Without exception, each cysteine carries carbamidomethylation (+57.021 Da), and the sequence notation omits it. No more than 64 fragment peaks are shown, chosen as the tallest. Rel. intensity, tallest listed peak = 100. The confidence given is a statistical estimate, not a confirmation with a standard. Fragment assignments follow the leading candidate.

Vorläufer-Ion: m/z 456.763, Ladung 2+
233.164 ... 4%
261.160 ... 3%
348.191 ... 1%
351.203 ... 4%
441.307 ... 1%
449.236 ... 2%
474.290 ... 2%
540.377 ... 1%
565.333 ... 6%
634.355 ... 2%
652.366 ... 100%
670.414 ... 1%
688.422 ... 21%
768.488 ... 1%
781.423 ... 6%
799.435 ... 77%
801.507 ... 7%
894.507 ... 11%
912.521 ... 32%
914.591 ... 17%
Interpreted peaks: [(351.203, "y3"), (565.333, "y4"), (652.366, "y5"), (799.435, "y6"), (261.160, "b2"), (348.191, "b3"), (634.355, "y5-H2O"), (781.423, "y6-H2O"), (233.164, "a2"), (912.521, "prec"), (449.236, "int. FSK(hib)")]
Rank 1: IFSK(hib)FGK
Certainty: highly likely, 90%
Molecular formula: C45H69N9O11; Monoisotopic mass: 911.5117 Da; Matched intensity: 79%; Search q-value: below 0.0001; Source protein: Eukaryotic translation initiation factor 3 subunit B (Eif3b, Q8JZQ9); Neutral mass: 911.511 Da

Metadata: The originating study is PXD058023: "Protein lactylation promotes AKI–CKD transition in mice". The sample is from Mus musculus. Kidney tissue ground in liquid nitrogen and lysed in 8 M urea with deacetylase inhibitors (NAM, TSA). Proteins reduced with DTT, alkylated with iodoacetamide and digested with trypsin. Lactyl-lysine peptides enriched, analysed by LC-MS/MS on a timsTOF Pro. Proteins were cut into peptides with trypsin. The instrument was timsTOF Pro. Charge deconvolution was applied to those fragments whose charge was readable.